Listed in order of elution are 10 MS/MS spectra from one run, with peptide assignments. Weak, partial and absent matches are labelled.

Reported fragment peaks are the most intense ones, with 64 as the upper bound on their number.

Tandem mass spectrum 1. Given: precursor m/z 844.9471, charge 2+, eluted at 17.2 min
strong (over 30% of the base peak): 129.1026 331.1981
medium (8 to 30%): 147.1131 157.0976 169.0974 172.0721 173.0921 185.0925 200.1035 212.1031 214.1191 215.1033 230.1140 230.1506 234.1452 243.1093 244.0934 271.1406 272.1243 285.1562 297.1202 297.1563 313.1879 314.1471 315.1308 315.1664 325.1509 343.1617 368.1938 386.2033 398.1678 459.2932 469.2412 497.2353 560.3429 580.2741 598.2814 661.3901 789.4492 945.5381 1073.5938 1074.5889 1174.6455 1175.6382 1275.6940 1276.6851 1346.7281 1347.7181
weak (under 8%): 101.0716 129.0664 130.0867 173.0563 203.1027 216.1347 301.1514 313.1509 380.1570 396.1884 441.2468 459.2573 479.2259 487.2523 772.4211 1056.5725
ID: VN[+0.9840]GAATTQGVQTTKPSK [confident, 98%]
Chemical formula: C70H121N21O27
Precursor neutral mass: 1687.880 Da
Assignments: imm(Q) = 101.0716; int. GA = 129.0664; y1-18 = 129.1026; y1-17 = 130.0867; y1 = 147.1131; int. GV = 157.0976; int. N[+0.9840]G = 173.0563; int. AT = 173.0921; int. PS = 185.0925; int. GAA = 200.1035; int. TT = 203.1027; int. TQ-18 = 212.1031; b2 = 215.1033; y2-18 = 216.1347; int. TQ = 230.1140; int. TK = 230.1506; y2 = 234.1452; int. N[+0.9840]GA = 244.0934; b3 = 272.1243; int. QGV = 285.1562; int. GAAT = 301.1514; y3-18 = 313.1879; int. N[+0.9840]GAA = 315.1308; a4 = 315.1664; b4-18 = 325.1509; y3 = 331.1981; b4 = 343.1617; int. TQGV = 386.2033; b5-18 = 396.1884; int. QTTK = 459.2573; y4 = 459.2932; b6-18 = 497.2353; y5 = 560.3429; b7-18 = 598.2814; y6 = 661.3901; y7-17 = 772.4211; y7 = 789.4492; y9 = 945.5381; y10-17 = 1056.5725; y10 = 1073.5938; y10 isotope = 1074.5889; y11 = 1174.6455; y12 = 1275.6940; y13 = 1346.7281

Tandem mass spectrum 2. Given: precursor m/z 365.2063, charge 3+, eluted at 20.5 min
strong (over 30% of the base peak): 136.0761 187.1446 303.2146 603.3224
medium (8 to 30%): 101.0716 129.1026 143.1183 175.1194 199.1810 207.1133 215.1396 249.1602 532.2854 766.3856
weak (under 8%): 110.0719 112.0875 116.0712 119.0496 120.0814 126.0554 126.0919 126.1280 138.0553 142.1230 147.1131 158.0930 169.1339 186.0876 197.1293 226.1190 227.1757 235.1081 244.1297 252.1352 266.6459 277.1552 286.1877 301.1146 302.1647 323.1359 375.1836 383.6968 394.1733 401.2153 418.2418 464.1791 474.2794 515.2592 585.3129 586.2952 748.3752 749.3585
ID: TLIYANN[+0.9840]KR [confident, 99%]
Chemical formula: C48H80N14O15
Precursor neutral mass: 1092.597 Da
Assignments: imm(R-17) = 112.0875; imm(Y) = 136.0761; y1-17 = 158.0930; y1 = 175.1194; int. AN = 186.0876; a2 = 187.1446; b2-18 = 197.1293; int. LI-28 = 199.1810; int. YA-28 = 207.1133; b2 = 215.1396; int. LI = 227.1757; int. YA = 235.1081; int. N[+0.9840]K = 244.1297; int. IY-28 = 249.1602; y4^2+ = 266.6459; int. IY = 277.1552; y2-17 = 286.1877; int. ANN[+0.9840] = 301.1146; y5^2+ = 302.1647; y2 = 303.2146; y6-17^2+ = 375.1836; y6^2+ = 383.6968; y3-17 = 401.2153; y3 = 418.2418; int. YANN[+0.9840] = 464.1791; y4-17 = 515.2592; y4 = 532.2854; y5-17 = 586.2952; y5 = 603.3224; y6-17 = 749.3585; y6 = 766.3856

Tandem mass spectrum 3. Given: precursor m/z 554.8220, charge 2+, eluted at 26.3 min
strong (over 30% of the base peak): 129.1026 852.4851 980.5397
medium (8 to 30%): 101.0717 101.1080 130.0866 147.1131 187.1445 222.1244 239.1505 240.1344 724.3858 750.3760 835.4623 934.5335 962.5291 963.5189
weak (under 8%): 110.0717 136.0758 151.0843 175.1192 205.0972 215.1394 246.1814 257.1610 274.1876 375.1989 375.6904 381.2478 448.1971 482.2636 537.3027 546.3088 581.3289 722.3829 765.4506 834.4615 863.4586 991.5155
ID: KQSALAELVK + a sodium ion in place of a proton (+21.982 Da) (site open) [fairly confident, 90%]
Precursor neutral mass: 1107.629 Da
Assignments: imm(Q) = 101.0717; a1 = 101.1080; y1-18 = 129.1026; y1-17 = 130.0866; y1 = 147.1131; b2-18 = 239.1505; b2-17 = 240.1344; y2 = 246.1814; b2 = 257.1610; b7^2+ = 375.6904; y9-17^2+ = 482.2636; prec-17^2+ = 546.3088; y5 = 581.3289; a7 = 722.3829; b7 = 750.3760; y7 = 765.4506; y8-17 = 835.4623; y8 = 852.4851; b8 = 863.4586; a9 = 934.5335; b9 = 962.5291; y9-17 = 963.5189; y9 = 980.5397

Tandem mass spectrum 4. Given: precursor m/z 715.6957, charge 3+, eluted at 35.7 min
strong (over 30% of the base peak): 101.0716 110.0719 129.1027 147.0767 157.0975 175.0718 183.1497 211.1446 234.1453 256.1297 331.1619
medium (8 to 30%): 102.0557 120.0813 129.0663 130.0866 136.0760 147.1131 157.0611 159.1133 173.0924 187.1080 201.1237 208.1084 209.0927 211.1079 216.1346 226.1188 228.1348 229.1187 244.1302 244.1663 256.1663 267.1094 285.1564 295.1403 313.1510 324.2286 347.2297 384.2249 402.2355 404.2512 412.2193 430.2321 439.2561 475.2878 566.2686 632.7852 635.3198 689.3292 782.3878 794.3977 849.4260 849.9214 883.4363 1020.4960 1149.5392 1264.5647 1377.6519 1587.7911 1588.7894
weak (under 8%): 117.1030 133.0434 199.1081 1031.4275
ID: SSVGVQPILN[+0.9840]EHTFC[+57.0215]AGLSK [confident, 99%]
Chemical formula: C93H149N25O31S
Precursor neutral mass: 2144.065 Da
Assignments: imm(Q) = 101.0716; imm(E) = 102.0557; imm(H) = 110.0719; imm(F) = 120.0813; int. AG = 129.0663; y1-18 = 129.1027; y1-17 = 130.0866; imm(C(cam)) = 133.0434; a2 = 147.0767; y1 = 147.1131; b2-18 = 157.0611; int. VG = 157.0975; int. SV-28 = 159.1133; b2 = 175.0718; int. PI-28 = 183.1497; int. SV = 187.1080; int. LS = 201.1237; int. PI = 211.1446; y2-18 = 216.1346; int. QP = 226.1188; int. VQ = 228.1348; int. LN[+0.9840] = 229.1187; y2 = 234.1453; int. SVG = 244.1302; b3-18 = 256.1297; int. VGV = 256.1663; int. EH = 267.1094; int. GVQ = 285.1564; b4-18 = 313.1510; int. PIL = 324.2286; b4 = 331.1619; y3 = 347.2297; int. VGVQ = 384.2249; a5 = 402.2355; y4 = 404.2512; b5-18 = 412.2193; b5 = 430.2321; int. PILN[+0.9840] = 439.2561; y5 = 475.2878; y10-18^2+ = 566.2686; y11^2+ = 632.7852; y6 = 635.3198; y12^2+ = 689.3292; y7 = 782.3878; y14^2+ = 794.3977; y15-18^2+ = 849.4260; y15-17^2+ = 849.9214; y8 = 883.4363; y9 = 1020.4960; y10 = 1149.5392; y11 = 1264.5647; y12 = 1377.6519; y14 = 1587.7911; y14 isotope = 1588.7894

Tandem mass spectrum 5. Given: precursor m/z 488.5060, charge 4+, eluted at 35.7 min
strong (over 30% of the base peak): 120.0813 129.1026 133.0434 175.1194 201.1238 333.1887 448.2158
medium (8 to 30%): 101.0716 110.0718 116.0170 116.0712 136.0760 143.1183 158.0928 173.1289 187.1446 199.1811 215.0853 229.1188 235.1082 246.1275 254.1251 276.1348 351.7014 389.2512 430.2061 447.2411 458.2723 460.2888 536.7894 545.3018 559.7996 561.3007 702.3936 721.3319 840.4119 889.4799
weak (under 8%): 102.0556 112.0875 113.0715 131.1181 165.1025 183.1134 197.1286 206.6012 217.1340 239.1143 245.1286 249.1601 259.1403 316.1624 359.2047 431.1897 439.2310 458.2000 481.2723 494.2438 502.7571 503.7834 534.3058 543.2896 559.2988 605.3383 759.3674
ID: N[+0.9840]LKKEDFQLLC[+57.0215]LDGTR [fairly confident, 95%]
Chemical formula: C84H139N23O28S
Precursor neutral mass: 1949.995 Da
Assignments: imm(Q) = 101.0716; imm(E) = 102.0556; imm(R-17) = 112.0875; imm(F) = 120.0813; imm(C(cam)) = 133.0434; y1-17 = 158.0928; y1 = 175.1194; a2 = 201.1238; b2 = 229.1188; y2-17 = 259.1403; int. FQ = 276.1348; y3-17 = 316.1624; y3 = 333.1887; y4-18 = 430.2061; y4-17 = 431.1897; y4 = 448.2158; b8-17^2+ = 494.2438; b8^2+ = 502.7571; y5-18 = 543.2896; b9^2+ = 559.2988; y5 = 561.3007; y6 = 721.3319

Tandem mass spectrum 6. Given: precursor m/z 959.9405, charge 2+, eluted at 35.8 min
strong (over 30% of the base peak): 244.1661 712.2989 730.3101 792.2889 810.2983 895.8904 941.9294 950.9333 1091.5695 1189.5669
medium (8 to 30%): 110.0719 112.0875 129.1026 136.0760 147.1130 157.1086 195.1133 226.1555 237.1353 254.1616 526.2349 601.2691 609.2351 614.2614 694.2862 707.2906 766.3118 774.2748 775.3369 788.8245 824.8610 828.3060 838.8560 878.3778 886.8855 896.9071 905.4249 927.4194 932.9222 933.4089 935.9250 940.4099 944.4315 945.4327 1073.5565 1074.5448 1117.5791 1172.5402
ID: RPC[+57.0215]FSALELDEGYVPK + a calcium ion in place of two protons (+37.947 Da) (site open) [tentative, 40%]
Precursor neutral mass: 1917.866 Da
Assignments: imm(R-17) = 112.0875; y1-18 = 129.1026; imm(Y) = 136.0760; y1 = 147.1130; y2-18 = 226.1555; b2-17 = 237.1353; y2 = 244.1661; b2 = 254.1616; b12^2+ = 707.2906; y6-18 = 712.2989; y6 = 730.3101; b13^2+ = 788.8245; y7-17 = 828.3060; b15-17^2+ = 878.3778; b15^2+ = 886.8855; y8-18 = 940.4099; b8-17 = 944.4315; b8-17 isotope = 945.4327; prec-18^2+ = 950.9333; b9 = 1074.5448; b10-17 = 1172.5402; b10 = 1189.5669

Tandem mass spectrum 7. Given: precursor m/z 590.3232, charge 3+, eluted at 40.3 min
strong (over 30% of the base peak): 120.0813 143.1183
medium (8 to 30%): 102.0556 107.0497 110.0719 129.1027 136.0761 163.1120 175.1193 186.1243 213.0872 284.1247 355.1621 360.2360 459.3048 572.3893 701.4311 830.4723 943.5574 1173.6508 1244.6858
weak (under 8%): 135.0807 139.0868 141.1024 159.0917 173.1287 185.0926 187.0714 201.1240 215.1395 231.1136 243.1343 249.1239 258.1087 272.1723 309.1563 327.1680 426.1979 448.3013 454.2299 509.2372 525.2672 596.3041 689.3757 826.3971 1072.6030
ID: [+57.0215]-LPDAAATELEELVGKR [leaning, 70%]
Precursor neutral mass: 1767.948 Da
Assignments: imm(E) = 102.0556; a1 = 143.1183; y1 = 175.1193; int. PD-28 = 185.0926; int. GK = 186.1243; int. DA = 187.0714; int. PD = 213.0872; int. EL-28 = 215.1395; int. EL = 243.1343; int. DAA = 258.1087; int. PDA = 284.1247; int. PDAA = 355.1621; y3 = 360.2360; int. PDAAA = 426.1979; b4 = 454.2299; y4 = 459.3048; b5 = 525.2672; y5 = 572.3893; b6 = 596.3041; y6 = 701.4311; b8 = 826.3971; y7 = 830.4723; y8 = 943.5574; y9 = 1072.6030; y10 = 1173.6508; y11 = 1244.6858

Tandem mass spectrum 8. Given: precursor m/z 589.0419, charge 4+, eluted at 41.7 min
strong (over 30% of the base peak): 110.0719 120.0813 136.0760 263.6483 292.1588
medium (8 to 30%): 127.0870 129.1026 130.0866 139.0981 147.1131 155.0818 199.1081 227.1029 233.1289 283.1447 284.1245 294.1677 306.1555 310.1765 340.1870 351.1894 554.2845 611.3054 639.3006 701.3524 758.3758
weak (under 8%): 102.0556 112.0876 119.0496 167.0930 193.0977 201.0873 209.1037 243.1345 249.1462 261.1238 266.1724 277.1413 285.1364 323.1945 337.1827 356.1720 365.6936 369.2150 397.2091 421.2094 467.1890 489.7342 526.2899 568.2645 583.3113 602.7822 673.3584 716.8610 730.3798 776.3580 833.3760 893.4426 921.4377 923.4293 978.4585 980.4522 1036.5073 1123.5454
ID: RH[+57.0215]PYFYGPELLFHAEEYK [tentative, 40%] or [+57.0215]-RHPYFYGPELLFHAEEYK [doubtful, 20%]
The site of the modification is ambiguous.
Precursor neutral mass: 2352.138 Da
Assignments (first sequence): imm(E) = 102.0556; imm(H) = 110.0719; imm(R-17) = 112.0876; imm(F) = 120.0813; int. GP-28 = 127.0870; y1-18 = 129.1026; y1-17 = 130.0866; imm(Y) = 136.0760; y1 = 147.1131; int. GP = 155.0818; b2-18^2+ = 167.0930; int. PE-28 = 199.1081; int. AE = 201.0873; int. HA = 209.1037; int. PE = 227.1029; int. PY-28 = 233.1289; int. EL = 243.1345; int. PY = 261.1238; int. GPE = 284.1245; int. FH = 285.1364; b4^2+ = 306.1555; y2 = 310.1765; a2 = 323.1945; int. PEL = 340.1870; b2 = 351.1894; int. FHA = 356.1720; int. GPEL = 397.2091; y3-18 = 421.2094; int. HAEE = 467.1890; b7^2+ = 489.7342; y4 = 568.2645; a4 = 583.3113; b9^2+ = 602.7822; b4 = 611.3054; y5 = 639.3006; y12^2+ = 716.8610; a5 = 730.3798; b5 = 758.3758; y6 = 776.3580; b14^2+ = 893.4426; b6 = 921.4377; y7 = 923.4293; b7 = 978.4585; y8 = 1036.5073

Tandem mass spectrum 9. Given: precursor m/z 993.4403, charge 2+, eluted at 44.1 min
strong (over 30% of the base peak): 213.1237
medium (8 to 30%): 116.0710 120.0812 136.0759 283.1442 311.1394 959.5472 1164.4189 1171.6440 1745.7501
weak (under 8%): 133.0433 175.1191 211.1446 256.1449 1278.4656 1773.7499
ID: SAEC[+57.0215]PGPAQEDNPWVLPP plus a sodium ion in place of a proton (+21.982 Da), site not determined [tentative, 40%]
Precursor neutral mass: 1984.866 Da
Assignments: y1 = 116.0710; imm(C(cam)) = 133.0433; int. LP = 211.1446; y2 = 213.1237; b11 = 1164.4189; b12 = 1278.4656; a16 = 1745.7501; b16 = 1773.7499

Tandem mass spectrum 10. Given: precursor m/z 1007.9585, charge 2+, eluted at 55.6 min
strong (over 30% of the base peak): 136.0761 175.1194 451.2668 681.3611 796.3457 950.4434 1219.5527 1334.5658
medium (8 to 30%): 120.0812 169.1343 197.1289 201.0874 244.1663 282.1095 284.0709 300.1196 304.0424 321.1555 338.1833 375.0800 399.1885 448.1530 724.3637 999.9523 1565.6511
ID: DSPVLFDFFEDTELYR, carrying a sodium ion in place of a proton (+21.982 Da) at an undetermined site [fairly confident, 90%]
Precursor neutral mass: 2013.902 Da
Assignments: imm(F) = 120.0812; imm(Y) = 136.0761; int. PV-28 = 169.1343; y1 = 175.1194; int. PV = 197.1289; b3-18 = 282.1095; b3 = 300.1196; y2-17 = 321.1555; y2 = 338.1833; b4 = 399.1885; y3 = 451.2668; y5 = 681.3611; b7 = 796.3457; y15^2+ = 950.4434; b11 = 1334.5658

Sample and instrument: Sampled organism(s): Equus caballus. Conditions of this sample: material: synovial fluid; extract: native (no depletion). Digestion enzyme: trypsin. The measurements were made on Q Exactive.